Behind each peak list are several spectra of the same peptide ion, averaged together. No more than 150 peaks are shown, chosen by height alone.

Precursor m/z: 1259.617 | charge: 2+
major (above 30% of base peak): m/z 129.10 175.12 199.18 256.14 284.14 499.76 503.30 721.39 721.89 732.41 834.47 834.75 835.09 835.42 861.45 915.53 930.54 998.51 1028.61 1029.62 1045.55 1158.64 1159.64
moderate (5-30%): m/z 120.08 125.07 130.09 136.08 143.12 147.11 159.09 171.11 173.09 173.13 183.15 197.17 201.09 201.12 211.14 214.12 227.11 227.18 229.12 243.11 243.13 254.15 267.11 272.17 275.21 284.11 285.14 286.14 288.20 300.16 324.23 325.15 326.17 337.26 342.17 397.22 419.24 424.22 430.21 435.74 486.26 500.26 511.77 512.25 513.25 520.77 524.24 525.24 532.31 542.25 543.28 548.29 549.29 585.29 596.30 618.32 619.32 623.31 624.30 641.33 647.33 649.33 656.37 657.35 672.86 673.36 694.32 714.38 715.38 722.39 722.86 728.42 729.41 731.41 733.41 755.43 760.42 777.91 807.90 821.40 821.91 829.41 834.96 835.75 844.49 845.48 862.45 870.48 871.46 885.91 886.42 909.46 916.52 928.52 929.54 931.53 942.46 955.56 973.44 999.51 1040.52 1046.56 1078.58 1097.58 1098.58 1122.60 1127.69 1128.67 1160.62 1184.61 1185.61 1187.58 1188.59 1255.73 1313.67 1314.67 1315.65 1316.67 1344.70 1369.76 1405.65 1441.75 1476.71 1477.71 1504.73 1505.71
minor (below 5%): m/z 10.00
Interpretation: SRADLIVDTSEM[Oxidation]SVHELAEMLR - confident, 99%
Modified residues: oxidation on M12
Share of listed intensity explained: 16%
Cleavages seen: 15 of 21
Protein: RNase adapter protein RapZ (rapZ, P0A894)
Protein's organism: Escherichia coli
Residues the ladder does not order: S1-D4, T9-E11, L17-A18
Fragment assignments: 175.12 = y1, 998.51 = y8, 732.41 = y6, 861.45 = y7, 1187.58 = b11, 656.37 = b6, 870.48 = b8, 430.21 = b4, 999.51 = y8 isotope, 755.43 = b7, 1184.61 = y10, 862.45 = y7 isotope, 829.41 = b15^2+, 1185.61 = y10 isotope, 585.29 = b11-H2O^2+, 1188.59 = b11 isotope, 1098.58 = y9 isotope, 288.20 = y2, 733.41 = y6 isotope, 1097.58 = y9, 548.29 = y4, 543.28 = b5, 419.24 = y3, 1040.52 = b10-H2O

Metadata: The sample under study is from Escherichia coli. Frag. method: HCD.